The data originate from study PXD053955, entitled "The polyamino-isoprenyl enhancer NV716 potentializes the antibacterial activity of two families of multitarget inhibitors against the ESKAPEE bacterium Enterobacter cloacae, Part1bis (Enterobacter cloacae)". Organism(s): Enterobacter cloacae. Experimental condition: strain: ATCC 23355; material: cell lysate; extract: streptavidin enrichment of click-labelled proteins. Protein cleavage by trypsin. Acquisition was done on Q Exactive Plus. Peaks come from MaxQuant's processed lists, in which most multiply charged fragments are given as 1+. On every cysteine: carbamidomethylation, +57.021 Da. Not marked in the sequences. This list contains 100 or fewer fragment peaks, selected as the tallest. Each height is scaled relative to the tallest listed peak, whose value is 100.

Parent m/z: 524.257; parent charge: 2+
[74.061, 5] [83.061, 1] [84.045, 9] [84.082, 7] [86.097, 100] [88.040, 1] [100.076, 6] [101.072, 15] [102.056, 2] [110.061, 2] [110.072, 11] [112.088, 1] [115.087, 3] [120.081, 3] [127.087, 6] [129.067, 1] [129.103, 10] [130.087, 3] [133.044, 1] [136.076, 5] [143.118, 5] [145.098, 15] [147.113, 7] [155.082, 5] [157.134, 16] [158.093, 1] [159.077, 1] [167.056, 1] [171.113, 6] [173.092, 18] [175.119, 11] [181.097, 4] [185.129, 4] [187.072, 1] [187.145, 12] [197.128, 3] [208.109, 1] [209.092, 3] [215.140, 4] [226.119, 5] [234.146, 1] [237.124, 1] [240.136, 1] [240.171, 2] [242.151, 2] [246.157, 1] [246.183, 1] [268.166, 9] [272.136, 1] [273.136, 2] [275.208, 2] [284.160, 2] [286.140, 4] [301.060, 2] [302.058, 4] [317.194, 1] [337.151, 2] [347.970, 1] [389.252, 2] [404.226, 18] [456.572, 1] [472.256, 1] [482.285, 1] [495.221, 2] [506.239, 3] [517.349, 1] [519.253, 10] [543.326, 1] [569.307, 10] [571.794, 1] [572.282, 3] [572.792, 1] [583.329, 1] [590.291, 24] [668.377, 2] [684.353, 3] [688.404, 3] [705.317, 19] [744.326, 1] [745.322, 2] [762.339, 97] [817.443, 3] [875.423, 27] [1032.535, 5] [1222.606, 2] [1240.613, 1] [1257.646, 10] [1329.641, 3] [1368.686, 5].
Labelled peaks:
| m/z | ion |
|---|---|
| 175.119 | y1 |
| 246.157 | y2 |
| 317.194 | y3 |
| 404.226 | y4 |
| 519.253 | y5 |
| 590.291 | y6 |
| 705.317 | y7 |
| 762.339 | y8 |
| 875.423 | y9 |
| 173.092 | b2 |
| 158.093 | y1-17 |
| 572.282 | y6-18 |
| 744.326 | y8-18 |
| 155.082 | b2-18 |
| 268.166 | b3-18 |
| 145.098 | a2 |
| 143.118 | internal-IG-28 |
| 159.077 | internal-SA |
| 171.113 | internal-IG |
| 187.072 | internal-DA |
| 187.145 | internal-TI-28 |
| 197.128 | internal-TI-18 |
| 215.140 | internal-TI |
| 286.140 | internal-IGD |
| 74.061 | immonium T |
| 86.097 | immonium L/I |
| 88.040 | immonium D |
| 112.088 | immonium R-17 |
Leading candidate: ATIGDADSAAR [confident]
Modifications: none | Calculated monoisotopic mass: 1046.4993 Da | Matched intensity: 66% | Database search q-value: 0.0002 | Taxon: Enterobacter cloacae | Measured neutral mass: 1046.499 Da